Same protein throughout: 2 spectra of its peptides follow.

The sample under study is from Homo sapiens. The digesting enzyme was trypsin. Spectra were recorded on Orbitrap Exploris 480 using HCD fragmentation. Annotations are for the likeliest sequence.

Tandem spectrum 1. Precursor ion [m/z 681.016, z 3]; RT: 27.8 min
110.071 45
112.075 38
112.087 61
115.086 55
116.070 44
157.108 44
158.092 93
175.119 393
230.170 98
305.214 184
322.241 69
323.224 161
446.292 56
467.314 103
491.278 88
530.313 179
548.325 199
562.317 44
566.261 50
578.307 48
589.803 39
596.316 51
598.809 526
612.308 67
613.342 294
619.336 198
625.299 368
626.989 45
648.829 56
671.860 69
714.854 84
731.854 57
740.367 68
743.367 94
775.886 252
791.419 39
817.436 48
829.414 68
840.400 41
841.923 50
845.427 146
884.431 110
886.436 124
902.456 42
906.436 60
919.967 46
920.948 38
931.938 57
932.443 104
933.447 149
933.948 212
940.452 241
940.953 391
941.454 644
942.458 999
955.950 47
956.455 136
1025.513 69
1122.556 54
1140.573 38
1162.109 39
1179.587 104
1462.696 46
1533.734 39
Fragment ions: 175.12 (y1), 613.34 (y6), 829.41 (y8), 886.44 (y9), 598.81 (y12²⁺), 740.37 (y15²⁺), 775.89 (y16²⁺), 840.40 (y17²⁺), 491.28 (b2), 562.32 (b3), 619.34 (b4), 845.43 (b6), 902.46 (b7), 578.31 (b9²⁺), 714.85 (b12²⁺), 743.37 (b13²⁺), 884.43 (b16²⁺), 157.11 (y1-H2O), 158.09 (y1-NH3), 596.32 (y6-NH3), 1025.51 (y10-NH3), 1122.56 (y11-NH3), 1179.59 (y12-NH3), 589.80 (y12-H2O²⁺), 1462.70 (y15-NH3), 731.85 (y15-NH3²⁺), 1533.73 (y16-NH3), 817.44 (a6), 112.09 (imm(R-NH3)), 305.21 (tag ion)
Call: (+304.21)-GEAGPQ(+0.98)GPRGSEGPQGVR
Confidence: almost certain
Not ruled out: none in contention

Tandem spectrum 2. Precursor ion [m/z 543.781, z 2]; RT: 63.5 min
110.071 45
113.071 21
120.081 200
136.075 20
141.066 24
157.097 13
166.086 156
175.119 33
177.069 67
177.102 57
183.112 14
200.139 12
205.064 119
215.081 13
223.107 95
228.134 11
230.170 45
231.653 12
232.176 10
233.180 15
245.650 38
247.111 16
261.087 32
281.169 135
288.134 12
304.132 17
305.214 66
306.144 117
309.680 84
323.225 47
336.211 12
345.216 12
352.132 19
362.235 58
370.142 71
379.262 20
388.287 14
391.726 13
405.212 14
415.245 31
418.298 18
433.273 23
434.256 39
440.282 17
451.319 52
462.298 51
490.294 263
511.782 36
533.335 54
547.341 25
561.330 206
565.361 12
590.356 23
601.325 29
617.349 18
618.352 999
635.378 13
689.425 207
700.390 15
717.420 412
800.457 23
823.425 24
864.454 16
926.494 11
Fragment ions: 166.09 (y1), 223.11 (y2), 370.14 (y3), 362.24 (b1), 490.29 (b2), 561.33 (b3), 618.35 (b4), 717.42 (b5), 864.45 (b6), 306.14 (y3-CH4SO), 352.13 (y3-H2O), 405.21 (y4-CH4SO), 601.33 (b4-NH3), 700.39 (b5-NH3), 800.46 (b6-CH4SO), 462.30 (a2), 533.34 (a3), 590.36 (a4), 689.43 (a5), 511.78 (precursor-CH4SO²⁺), 157.10 (int. GV), 177.07 (int. M(+15.99)G-CO), 205.06 (int. M(+15.99)G), 228.13 (int. AGV), 247.11 (int. VM(+15.99)), 304.13 (int. GVM(+15.99)), 120.08 (imm(F)), 305.21 (tag ion)
Call: (+304.21)-GQAGVM(+15.99)GF
Confidence: almost certain
Not ruled out: none in contention

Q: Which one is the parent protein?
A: Collagen alpha-1(I) chain (COL1A1, P02452).

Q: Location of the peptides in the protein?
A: GEAGPQGPRGSEGPQGVR (353-370), GQAGVMGF (575-582).

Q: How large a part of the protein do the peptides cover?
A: 2% (26 of 1464 residues).